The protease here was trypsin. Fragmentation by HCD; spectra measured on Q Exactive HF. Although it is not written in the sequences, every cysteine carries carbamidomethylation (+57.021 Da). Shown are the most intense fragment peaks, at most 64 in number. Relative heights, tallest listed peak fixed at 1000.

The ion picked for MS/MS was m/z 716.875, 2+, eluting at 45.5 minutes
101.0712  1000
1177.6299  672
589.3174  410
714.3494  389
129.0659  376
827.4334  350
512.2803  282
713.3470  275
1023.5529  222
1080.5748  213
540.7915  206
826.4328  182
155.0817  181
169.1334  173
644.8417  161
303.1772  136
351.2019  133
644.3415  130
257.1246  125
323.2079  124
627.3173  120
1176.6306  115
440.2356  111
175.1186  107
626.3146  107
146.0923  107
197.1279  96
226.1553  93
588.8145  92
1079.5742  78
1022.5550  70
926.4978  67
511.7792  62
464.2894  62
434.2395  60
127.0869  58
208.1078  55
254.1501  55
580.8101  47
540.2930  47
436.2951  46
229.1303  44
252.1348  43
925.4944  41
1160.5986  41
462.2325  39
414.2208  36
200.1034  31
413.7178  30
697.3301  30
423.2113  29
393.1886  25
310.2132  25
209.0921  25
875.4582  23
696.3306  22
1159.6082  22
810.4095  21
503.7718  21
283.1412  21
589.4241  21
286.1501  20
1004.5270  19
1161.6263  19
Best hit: GAQPGPVLSWHQR
Match confidence: confident, 99%
Other contenders: none
Modified residues: none; Chemical formula: C64H97N21O17; Matched intensity: 49%; Bond coverage: 11 of 12; Protein: Receptor-like cytoplasmic kinase 1 (CARK1, Q9LUT0); Taxon: Arabidopsis thaliana; Residues whose order the peaks leave open: G1-A2
Fragment assignments: 175.1186 (y1), 303.1772 (y2), 440.2356 (y3), 626.3146 (y4), 713.3470 (y5), 826.4328 (y6), 413.7178 (y6^2+), 925.4944 (y7), 1022.5550 (y8), 511.7792 (y8^2+), 1079.5742 (y9), 540.2930 (y9^2+), 1176.6306 (y10), 588.8145 (y10^2+), 129.0659 (b2), 257.1246 (b3), 286.1501 (y2-NH3), 423.2113 (y3-NH3), 1159.6082 (y10-NH3), 393.1886 (b5-H2O), 101.0712 (a2), 229.1303 (a3), 127.0869 (int PG-CO), 155.0817 (int PG), 169.1334 (int PV-CO), 197.1279 (int PV), 200.1034 (int AQ), 252.1348 (int PGP), 254.1501 (int GPV), 283.1412 (int QPG), 310.2132 (int PVL), 351.2019 (int PGPV), 464.2894 (int PGPVL)